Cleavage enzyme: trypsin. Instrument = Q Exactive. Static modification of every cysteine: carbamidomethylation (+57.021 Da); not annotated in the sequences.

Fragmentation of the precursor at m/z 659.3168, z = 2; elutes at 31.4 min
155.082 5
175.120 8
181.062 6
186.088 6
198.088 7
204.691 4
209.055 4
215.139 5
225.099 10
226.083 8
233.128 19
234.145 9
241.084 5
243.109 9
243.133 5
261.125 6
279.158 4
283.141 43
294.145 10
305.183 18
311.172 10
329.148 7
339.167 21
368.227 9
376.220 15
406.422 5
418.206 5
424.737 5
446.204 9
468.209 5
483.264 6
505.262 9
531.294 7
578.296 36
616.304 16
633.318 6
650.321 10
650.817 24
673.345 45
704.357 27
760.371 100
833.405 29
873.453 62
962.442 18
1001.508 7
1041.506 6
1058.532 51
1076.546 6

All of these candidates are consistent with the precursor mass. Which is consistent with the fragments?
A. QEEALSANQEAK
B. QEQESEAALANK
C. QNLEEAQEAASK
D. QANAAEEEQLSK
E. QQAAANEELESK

Best fit: C

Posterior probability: 0.99
Explained peaks: b(2)-H2O+ 225.099, b(2)-NH3+ 226.083, y(2)+ 234.145, b(2)+ 243.109, y(3)+ 305.183, internal EAQ 329.148, b(3)-NH3+ 339.167, y(4)+ 376.220, b(4)-NH3+ 468.209, y(5)+ 505.262, y(6)+ 633.318, precursor-H2O++ 650.321, y(7)+ 704.357, y(8)+ 833.405, y(9)+ 962.442